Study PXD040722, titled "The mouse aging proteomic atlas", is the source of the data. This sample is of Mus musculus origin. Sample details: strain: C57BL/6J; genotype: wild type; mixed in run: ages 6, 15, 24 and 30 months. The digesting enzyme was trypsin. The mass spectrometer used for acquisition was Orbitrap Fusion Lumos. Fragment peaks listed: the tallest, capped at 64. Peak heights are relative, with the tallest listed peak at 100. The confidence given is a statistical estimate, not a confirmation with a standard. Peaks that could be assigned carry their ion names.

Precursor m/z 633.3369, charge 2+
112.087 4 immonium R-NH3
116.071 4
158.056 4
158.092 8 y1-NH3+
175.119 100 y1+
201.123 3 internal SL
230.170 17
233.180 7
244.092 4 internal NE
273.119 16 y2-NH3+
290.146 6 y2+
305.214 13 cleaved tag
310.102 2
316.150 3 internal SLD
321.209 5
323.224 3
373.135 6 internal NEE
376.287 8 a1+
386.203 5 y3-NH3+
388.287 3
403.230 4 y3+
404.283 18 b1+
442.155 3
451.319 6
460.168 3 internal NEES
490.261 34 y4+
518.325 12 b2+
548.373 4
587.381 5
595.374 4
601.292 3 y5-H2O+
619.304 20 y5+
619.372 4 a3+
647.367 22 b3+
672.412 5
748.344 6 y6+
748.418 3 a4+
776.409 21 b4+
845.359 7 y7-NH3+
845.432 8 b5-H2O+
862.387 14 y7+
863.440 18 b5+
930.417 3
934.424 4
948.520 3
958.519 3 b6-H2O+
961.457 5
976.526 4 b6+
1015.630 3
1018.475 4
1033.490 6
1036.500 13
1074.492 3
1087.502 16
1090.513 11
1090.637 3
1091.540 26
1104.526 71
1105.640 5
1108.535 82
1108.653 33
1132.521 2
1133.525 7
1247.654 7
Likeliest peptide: [TMTpro]-VNEESLDR - 99%
Modified residues: a TMTpro tag on the N-terminus
Explained intensity: 50%
Bonds covered: 7 of 7
Source protein: BRISC complex subunit Abraxas 2 (Abraxas2, Q3TCJ1)
Position in protein: 75-82
Observed mass: 1264.659 Da
Order taken from the database: none